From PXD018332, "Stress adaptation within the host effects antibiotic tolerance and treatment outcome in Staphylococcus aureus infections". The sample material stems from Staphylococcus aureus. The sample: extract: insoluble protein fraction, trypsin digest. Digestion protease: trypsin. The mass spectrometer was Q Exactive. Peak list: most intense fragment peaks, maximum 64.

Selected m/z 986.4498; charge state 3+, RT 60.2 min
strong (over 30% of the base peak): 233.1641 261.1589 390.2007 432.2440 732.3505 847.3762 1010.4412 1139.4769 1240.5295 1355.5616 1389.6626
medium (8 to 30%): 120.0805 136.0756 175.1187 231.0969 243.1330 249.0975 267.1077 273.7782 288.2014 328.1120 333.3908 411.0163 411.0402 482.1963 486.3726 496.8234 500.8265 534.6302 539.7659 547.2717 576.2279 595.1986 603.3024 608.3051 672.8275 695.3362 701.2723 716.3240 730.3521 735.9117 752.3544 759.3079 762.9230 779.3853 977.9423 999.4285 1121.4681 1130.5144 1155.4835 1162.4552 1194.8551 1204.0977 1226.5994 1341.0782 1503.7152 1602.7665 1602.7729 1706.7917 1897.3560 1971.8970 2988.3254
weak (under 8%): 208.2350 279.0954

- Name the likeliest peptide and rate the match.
    FLELELTHENYNVDTEYDGQDGLDK | confident, 99%

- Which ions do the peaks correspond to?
  120.08: Imm-F, 136.08: Imm-Y, 231.10: int(TE), 233.16: a2, 243.13: int(LE), 249.10: int(HE-H2O), 261.16: b2, 267.11: int(HE), 279.10: int(YD), 390.20: b3, 432.24: y4, 482.20: int(THEN), 547.27: y5, 695.34: b11++, 732.35: y7, 752.35: b12++, 847.38: y8, 1010.44: y9, 1121.47: y10-H2O, 1139.48: y10, 1226.60: b10, 1240.53: y11, 1355.56: y12, 1389.66: b11, 1503.72: b12, 1602.77: b13